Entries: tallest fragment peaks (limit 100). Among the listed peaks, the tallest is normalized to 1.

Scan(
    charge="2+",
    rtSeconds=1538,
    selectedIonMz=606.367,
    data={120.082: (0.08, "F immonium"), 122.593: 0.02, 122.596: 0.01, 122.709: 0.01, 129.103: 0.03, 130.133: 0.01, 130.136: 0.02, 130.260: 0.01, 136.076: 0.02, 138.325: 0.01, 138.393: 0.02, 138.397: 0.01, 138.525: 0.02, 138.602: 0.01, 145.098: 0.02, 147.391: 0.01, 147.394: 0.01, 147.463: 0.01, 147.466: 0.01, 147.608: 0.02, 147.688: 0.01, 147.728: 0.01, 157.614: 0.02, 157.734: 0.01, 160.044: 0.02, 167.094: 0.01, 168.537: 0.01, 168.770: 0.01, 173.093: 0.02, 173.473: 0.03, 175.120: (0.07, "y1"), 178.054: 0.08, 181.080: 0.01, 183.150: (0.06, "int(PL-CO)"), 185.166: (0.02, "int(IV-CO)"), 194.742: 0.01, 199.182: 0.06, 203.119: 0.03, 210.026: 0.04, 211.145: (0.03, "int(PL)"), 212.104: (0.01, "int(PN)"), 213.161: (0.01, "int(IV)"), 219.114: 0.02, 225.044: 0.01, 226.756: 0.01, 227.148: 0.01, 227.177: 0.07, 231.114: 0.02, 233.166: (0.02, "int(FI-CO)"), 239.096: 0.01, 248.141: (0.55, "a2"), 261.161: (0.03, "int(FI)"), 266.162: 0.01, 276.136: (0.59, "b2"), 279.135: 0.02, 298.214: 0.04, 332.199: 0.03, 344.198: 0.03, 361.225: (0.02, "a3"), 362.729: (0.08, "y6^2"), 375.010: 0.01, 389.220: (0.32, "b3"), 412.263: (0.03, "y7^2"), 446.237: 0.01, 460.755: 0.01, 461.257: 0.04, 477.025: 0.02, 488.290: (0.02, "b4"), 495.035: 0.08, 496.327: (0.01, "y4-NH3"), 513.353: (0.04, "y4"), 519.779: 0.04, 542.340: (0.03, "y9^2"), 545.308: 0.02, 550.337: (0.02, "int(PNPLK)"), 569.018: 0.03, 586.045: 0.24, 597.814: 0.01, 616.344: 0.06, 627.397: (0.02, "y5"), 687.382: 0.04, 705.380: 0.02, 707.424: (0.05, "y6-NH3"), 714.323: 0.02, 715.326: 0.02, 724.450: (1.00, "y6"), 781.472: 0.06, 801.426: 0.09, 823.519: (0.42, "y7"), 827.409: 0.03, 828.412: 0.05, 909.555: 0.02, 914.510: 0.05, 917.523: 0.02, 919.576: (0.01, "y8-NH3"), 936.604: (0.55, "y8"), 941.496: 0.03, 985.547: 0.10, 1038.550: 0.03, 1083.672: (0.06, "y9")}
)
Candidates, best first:
#1 [+57.0215]-AFIVPNPLKR, 0.75

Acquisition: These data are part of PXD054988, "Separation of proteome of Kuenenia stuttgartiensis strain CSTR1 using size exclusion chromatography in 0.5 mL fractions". Taxon: Candidatus Kuenenia stuttgartensis. Cell extract of the anammox bacterium Kuenenia stuttgartiensis strain CSTR1 was separated by size exclusion chromatography into 0.5 mL fractions. Each fraction and the crude extract were analysed by shotgun proteomics to map protein elution profiles. The sample: run type: fraction series; strain: CSTR1; material: cell extract; extract: size exclusion fraction F4 (0.5 mL); fraction: F4. Proteins were digested with trypsin. Instrument used: Orbitrap Fusion. Fragmentation used: HCD.